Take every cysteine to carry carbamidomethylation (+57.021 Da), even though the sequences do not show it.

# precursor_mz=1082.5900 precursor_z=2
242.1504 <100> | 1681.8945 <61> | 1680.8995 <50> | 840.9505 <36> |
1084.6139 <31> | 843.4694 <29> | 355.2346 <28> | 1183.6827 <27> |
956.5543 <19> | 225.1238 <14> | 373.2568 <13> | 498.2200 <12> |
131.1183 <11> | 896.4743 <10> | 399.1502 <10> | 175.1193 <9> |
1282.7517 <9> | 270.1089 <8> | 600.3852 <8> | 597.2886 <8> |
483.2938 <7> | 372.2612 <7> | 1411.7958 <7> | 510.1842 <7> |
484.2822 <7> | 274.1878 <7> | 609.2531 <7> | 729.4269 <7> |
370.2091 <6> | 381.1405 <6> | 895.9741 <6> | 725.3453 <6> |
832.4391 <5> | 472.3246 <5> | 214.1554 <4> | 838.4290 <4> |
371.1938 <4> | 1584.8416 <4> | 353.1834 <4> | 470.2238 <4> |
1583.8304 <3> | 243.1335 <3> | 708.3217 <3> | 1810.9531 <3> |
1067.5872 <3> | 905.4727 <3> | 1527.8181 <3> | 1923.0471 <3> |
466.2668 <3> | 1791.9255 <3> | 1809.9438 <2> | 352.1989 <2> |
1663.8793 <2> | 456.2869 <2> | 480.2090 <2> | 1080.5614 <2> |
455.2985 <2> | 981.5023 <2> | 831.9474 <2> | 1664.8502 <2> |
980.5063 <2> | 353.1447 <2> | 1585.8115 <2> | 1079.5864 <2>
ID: LQIQ(deam)PGDEVVQINEQVVVR [probable]; or LQIQPGDEVVQINEQVVVR picked at isotope +1 [unlikely]
Modifications: deamidation on Q4
Chemical formula: C94H158N26O32
Error: +5.5 ppm
Explained intensity: 85%
Backbone bonds with an ion: 16 of 18
Protein match: Connector enhancer of kinase suppressor of ras 1 (CNKSR1, Q969H4)
Protein positions: 235-253
Peaks accounted for for the leading candidate: 242.1504 = b2, 1681.8945 = y15 iso1, 1680.8995 = y15, 840.9505 = y15++, 1084.6139 = y9, 843.4694 = y7, 355.2346 = b3, 1183.6827 = y10, 956.5543 = y8, 225.1238 = b2-NH3, 373.2568 = y3, 498.2200 = internal PGDEV, 896.4743 = y16-H2O++, 399.1502 = internal Q(deam)PGD, 175.1193 = y1, 1282.7517 = y11, 270.1089 = internal PGD, 600.3852 = y5, 597.2886 = internal PGDEVV, 1411.7958 = y12, 484.2822 = b4, 274.1878 = y2, 729.4269 = y6, 832.4391 = y15-NH3++, 472.3246 = y4, 214.1554 = a2, 371.1938 = internal QIQ(deam), 1584.8416 = y14 iso1, 1583.8304 = y14, 243.1335 = internal IQ(deam), 1810.9531 = y16 iso1, 1067.5872 = y9-NH3, 905.4727 = y16++, 466.2668 = b4-H2O, 1791.9255 = b16, 1809.9438 = y16, 1663.8793 = y15-NH3, 1080.5614 = b10, 455.2985 = y4-NH3, 831.9474 = y15-H2O++

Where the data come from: Derived from Homo sapiens. Protease: trypsin. These are HCD spectra.